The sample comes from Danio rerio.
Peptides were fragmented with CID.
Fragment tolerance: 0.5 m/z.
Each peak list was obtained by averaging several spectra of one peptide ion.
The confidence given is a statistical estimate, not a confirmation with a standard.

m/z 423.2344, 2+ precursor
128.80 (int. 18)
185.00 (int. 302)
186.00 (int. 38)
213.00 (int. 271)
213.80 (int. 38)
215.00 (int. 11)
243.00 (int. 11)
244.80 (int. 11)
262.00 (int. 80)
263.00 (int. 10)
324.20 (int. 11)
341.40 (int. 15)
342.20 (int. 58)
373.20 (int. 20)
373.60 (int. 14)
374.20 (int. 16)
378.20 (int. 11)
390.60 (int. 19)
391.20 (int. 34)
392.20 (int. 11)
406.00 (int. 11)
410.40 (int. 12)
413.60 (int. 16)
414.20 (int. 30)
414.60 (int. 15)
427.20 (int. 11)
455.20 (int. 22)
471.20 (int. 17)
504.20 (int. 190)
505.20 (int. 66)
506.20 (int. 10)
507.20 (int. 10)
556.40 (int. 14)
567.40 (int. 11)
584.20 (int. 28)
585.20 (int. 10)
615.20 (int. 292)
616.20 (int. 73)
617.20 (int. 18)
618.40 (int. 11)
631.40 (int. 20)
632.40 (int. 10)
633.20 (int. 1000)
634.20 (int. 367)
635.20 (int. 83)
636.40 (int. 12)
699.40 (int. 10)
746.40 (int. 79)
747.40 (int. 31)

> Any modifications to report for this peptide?
No, there is none to report.

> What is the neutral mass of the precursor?
The value is 844.454 Da, the product of (m/z − 1.00728) and 2.

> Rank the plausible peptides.
VLEIEDK, 99%

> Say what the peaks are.
mz,ion
633.20,y5+
634.20,y5+ isotope
185.00,a2+
615.20,y5-H2O+
213.00,b2+
504.20,y4+
262.00,y2+
746.40,y6+
505.20,y4+ isotope
342.20,b3+
391.20,y3+
747.40,y6+ isotope
414.20,precursor-H2O++
584.20,b5+
455.20,b4+
392.20,y3+ isotope
585.20,b5+ isotope